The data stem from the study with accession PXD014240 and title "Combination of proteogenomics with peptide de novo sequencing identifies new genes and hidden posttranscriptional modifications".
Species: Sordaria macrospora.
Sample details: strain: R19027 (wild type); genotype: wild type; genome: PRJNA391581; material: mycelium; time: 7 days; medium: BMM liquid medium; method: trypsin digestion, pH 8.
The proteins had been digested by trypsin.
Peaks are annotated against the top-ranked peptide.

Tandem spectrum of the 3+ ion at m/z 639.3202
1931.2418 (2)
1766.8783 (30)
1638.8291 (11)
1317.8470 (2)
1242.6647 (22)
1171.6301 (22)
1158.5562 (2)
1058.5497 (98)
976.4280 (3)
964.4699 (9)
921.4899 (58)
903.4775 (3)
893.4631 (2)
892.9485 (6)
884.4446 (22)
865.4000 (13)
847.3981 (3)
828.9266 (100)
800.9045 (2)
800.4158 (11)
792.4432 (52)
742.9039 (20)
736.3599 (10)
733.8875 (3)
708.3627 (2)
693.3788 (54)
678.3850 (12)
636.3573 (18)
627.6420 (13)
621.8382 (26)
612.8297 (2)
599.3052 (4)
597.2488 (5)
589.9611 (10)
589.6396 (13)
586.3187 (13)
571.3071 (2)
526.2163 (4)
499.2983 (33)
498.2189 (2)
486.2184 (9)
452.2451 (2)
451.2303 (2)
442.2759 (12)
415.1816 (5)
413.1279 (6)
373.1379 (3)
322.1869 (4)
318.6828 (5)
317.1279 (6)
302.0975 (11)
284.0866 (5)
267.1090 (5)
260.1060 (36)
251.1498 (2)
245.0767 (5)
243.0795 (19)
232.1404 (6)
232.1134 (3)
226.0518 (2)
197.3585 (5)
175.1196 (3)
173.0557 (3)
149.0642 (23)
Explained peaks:
173.0557  internal GD
175.1196  y1
232.1134  a2
232.1404  y2
243.0795  b2-17
245.0767  internal DE
251.1498  internal LH
260.1060  b2
267.1090  internal HE
284.0866  internal GDE-18
302.0975  internal GDE
317.1279  b3
318.6828  y6^2
322.1869  internal ALH
415.1816  internal GDEI
442.2759  y4
451.2303  internal ALHE
452.2451  y9-18^2
499.2983  y5
586.3187  y11^2
612.8297  y12-18^2
621.8382  y12^2
636.3573  y6
678.3850  y13^2
693.3788  y7
742.9039  y14^2
792.4432  y8
800.4158  y15^2
828.9266  y16^2
884.4446  y17-17^2
892.9485  y17^2
903.4775  y9-18
921.4899  y9
1058.5497  y10
1171.6301  y11
1242.6647  y12
1638.8291  y16-18
1766.8783  y17-18
Best candidate: MQGDEIALHEVGHGPLGR
Chance of being right: 99%
Other possibilities: none
Molecular formula: C81H130N26O26S
Theoretical neutral mass: 1914.9370 Da
Share of listed intensity explained: 83%
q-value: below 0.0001
Organism: Sordaria macrospora
Precursor neutral mass: 1914.939 Da